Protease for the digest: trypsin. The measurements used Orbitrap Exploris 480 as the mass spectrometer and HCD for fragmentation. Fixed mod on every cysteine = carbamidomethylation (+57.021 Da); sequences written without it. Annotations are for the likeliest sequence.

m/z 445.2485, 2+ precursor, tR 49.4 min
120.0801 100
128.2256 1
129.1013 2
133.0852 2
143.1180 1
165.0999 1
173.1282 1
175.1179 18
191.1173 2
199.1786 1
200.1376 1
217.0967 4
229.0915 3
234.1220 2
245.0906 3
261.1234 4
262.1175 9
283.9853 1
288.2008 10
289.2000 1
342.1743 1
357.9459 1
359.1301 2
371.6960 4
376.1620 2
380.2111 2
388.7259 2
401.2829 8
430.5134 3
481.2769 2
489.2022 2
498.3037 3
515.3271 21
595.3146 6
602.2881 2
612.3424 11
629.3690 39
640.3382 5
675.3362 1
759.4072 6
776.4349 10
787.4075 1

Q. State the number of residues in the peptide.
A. Peptide length = 7 residues.

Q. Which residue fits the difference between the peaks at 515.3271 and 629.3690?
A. Observed difference: 114.0419. Matching residue: asparagine (N). Residue mass: 114.0429.

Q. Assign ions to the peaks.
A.
120.0801 Imm-F
629.3690 y5
515.3271 y4
175.1179 y1
612.3424 y5-NH3
288.2008 y2
776.4349 y6
262.1175 int FN
401.2829 y3
759.4072 y6-NH3
261.1234 b2
229.0915 int NN
498.3037 y4-NH3
376.1620 int FNN
234.1220 int FN-CO
380.2111 y6-NH3^2
489.2022 b4
388.7259 y6^2
602.2881 b5
342.1743 int NNL

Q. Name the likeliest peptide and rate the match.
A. [Acetyl]-AFNNLIR
Chance of being right: 0.99